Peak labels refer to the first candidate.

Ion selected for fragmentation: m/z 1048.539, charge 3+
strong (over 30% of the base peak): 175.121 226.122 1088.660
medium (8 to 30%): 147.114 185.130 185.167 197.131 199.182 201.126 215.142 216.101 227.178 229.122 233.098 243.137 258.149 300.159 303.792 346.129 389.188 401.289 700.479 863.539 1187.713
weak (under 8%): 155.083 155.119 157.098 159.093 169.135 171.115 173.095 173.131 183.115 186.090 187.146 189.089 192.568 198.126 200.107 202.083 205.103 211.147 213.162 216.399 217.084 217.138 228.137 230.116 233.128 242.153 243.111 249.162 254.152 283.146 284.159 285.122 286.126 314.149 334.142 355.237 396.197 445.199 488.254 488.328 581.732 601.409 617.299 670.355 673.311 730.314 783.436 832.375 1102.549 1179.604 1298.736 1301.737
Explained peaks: nothing assigned
Sequences that fit: unassigned
Neutral mass: 3142.595 Da

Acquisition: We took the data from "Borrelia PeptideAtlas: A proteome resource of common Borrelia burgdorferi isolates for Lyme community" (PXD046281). The sample under study is from Borreliella burgdorferi. Experimental condition: strain: B31; time: stationary phase; method: Q Exactive.